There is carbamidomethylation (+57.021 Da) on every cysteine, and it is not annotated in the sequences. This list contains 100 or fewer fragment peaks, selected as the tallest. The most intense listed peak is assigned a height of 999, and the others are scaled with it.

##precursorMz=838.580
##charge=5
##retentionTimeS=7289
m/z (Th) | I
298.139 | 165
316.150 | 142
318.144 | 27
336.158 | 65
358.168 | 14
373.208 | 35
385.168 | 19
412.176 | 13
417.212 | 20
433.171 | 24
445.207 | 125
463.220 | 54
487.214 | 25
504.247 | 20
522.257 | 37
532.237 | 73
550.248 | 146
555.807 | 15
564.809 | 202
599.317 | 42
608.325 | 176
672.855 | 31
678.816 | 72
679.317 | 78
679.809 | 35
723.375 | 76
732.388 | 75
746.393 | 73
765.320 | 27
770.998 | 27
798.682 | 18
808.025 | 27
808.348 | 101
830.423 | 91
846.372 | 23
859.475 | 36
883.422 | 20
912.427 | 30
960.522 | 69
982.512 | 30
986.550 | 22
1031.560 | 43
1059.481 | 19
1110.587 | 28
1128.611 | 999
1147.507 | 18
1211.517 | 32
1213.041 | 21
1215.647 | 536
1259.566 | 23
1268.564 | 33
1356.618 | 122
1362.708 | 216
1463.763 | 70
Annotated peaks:
- y3, 373.208
- y7, 912.427
- y8, 1059.481
- y10, 1259.566
- y11, 1356.618
- y11^2, 678.816
- b21^2, 1147.507
- b21^3, 765.320
- b22^2, 1211.517
- b22^3, 808.025
- y11^2 isotope, 679.317
Shortlist:
1. CSDYDSDGSHDLIGTFHTTLAQLQAVPAEFECIHPEK [0.60]
Neutral mass: 4187.864 Da
Probably mixed in: DVTFSPATIEEELVK/2 at m/z 839.43, with b3 316.150, b4 463.220, b5 550.248, y6 746.393, y7 859.475, y8 960.522, y9 1031.560, y10 1128.611, y11 1215.647, y12 1362.708, y13 1463.763

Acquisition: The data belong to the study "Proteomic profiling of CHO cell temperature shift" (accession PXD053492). Species of origin: Cricetulus griseus. Experimental condition: strain: CHO-K1 (monoclonal antibody producing); material: cells; medium: SFM-II; treatment: temperature shift to 31 °C. Proteolysis was carried out with trypsin. Instrument used: Orbitrap Eclipse. Fragmentation used: HCD.